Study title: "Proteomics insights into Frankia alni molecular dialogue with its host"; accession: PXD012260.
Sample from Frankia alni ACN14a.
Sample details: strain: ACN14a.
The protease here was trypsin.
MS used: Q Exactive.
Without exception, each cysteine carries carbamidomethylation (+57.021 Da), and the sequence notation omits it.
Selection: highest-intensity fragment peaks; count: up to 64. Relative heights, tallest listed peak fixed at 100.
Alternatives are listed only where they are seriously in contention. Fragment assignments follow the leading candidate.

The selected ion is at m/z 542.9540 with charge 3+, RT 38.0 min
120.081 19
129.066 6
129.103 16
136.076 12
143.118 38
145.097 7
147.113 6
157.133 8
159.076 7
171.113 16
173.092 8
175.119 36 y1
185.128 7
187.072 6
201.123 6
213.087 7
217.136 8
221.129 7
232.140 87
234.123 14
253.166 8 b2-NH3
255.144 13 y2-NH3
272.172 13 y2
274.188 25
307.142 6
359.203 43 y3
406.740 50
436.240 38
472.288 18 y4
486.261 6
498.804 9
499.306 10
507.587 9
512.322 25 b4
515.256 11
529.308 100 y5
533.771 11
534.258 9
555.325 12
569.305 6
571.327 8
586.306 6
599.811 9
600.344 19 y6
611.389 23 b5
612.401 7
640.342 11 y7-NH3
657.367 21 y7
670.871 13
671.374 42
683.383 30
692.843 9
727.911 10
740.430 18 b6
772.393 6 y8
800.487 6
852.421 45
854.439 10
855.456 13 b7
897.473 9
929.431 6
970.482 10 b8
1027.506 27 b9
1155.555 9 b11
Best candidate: IRIEVEDDGAGLSPR
Probability: 99%
Modified residues: none
Chemical formula: C68H115N21O25
Calculated mass: 1625.8373 Da
Precursor error: +1.8 ppm
Bonds covered: 11 of 14
Protein match: histidine kinase (FRAAL5907, Q0RDD7)
Position in protein: 271-285
Precursor neutral mass: 1625.840 Da
Order not shown by the fragments: I1-E4